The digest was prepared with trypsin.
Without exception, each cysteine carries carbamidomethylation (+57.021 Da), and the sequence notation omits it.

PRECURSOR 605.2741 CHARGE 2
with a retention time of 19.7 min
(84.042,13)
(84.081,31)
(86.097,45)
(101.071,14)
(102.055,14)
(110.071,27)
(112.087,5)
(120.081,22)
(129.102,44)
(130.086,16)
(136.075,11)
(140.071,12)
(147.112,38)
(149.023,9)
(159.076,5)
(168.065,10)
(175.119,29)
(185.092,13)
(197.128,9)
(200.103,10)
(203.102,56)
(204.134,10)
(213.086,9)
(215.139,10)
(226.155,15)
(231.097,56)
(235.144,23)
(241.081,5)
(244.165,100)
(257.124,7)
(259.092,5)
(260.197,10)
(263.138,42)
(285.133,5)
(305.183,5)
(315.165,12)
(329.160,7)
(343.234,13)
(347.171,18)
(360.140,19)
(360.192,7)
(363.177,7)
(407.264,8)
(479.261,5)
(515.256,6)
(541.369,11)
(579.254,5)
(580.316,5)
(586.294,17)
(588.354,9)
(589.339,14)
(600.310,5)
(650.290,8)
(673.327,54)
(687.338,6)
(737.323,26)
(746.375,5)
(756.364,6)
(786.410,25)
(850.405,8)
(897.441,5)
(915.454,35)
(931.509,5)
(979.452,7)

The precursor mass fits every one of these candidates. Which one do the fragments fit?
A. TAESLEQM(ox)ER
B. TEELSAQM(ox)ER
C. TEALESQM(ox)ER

The answer is B. Number of matched b and y ions: 2 for A, 8 for B and 4 for C.

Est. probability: 99%
Peak annotations: 203.102 = a2 | 231.097 = b2 | 673.327 = y6-CH4SO | 86.097 = L/I immonium | 915.454 = y8-CH4SO | 175.119 = y1 | 737.323 = y6 | 786.410 = y7-CH4SO | 360.140 = b3 | 586.294 = y5-CH4SO | 102.055 = E immonium | 101.071 = Q immonium | 213.086 = b2-H2O | 850.405 = y7 | 650.290 = y5 | 979.452 = y8 | 515.256 = y4-CH4SO | 579.254 = y4 | 112.087 = R-NH3 immonium